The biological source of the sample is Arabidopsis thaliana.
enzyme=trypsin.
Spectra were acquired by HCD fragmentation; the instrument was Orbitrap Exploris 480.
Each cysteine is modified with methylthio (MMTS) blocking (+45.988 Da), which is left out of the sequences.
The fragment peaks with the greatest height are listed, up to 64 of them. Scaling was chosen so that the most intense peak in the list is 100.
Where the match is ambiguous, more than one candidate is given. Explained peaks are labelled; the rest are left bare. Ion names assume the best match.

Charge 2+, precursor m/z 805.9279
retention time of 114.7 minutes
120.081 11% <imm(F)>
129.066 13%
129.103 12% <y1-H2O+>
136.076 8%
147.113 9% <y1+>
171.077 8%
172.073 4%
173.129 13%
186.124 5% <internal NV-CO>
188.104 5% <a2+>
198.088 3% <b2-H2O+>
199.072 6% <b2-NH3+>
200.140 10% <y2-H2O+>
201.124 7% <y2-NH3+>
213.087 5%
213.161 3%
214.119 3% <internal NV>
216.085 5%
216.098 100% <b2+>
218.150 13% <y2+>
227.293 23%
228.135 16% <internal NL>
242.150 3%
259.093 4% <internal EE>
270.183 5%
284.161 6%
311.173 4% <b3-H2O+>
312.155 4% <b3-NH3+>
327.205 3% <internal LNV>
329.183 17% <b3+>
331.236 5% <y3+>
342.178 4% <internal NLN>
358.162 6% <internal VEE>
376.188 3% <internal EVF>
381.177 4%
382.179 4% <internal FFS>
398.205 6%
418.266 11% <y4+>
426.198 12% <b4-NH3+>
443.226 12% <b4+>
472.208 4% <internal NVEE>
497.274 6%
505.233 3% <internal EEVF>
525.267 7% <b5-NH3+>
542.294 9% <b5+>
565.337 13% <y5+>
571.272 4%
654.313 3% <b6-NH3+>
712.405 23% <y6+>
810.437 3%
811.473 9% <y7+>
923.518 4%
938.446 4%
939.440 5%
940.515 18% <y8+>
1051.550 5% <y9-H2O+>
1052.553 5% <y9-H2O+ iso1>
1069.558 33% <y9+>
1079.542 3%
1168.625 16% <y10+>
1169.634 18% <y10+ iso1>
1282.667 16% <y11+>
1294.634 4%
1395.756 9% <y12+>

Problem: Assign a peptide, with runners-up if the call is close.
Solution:
1) TNLNVEEVFFSIAK (confidence 99%)

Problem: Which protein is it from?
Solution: Ras-related protein RABE1a (RABE1A, O24466), residues 162 to 175 (not unique: other genes encoding it, 3).